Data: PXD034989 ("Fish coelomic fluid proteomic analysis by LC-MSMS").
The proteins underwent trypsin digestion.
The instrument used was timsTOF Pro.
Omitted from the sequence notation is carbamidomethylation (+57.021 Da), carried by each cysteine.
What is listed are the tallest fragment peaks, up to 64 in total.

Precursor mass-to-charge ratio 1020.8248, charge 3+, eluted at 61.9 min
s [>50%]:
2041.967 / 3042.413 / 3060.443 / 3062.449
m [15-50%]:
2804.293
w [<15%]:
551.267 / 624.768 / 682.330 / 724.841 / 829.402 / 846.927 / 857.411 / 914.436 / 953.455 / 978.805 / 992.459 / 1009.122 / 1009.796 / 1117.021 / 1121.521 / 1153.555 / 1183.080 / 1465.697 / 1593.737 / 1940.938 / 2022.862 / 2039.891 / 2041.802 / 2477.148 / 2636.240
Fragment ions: y7 at 682.330; y8 +F at 829.402; y9 +Y at 992.459; y23 at 2477.148; y26 +PTE at 2804.293; b8 at 857.411; b14 at 1465.697; b15 +Q at 1593.737; b17++ +FS at 914.436; b18 +L at 1940.938; y6-NH3 at 551.267; b14-NH3++ at 724.841; parent at 3060.443
ID: QKPTEGDTHTGEALQFSLQYFNAAHGGR
Confidence: 0.90
Formula: C133H198N40O44
Calculated monoisotopic mass: 3059.4486 Da
Mass error: +1.3 ppm
Share of listed intensity explained: 35%
Cleavages seen: 10 of 27
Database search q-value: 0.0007
Neutral mass: 3059.453 Da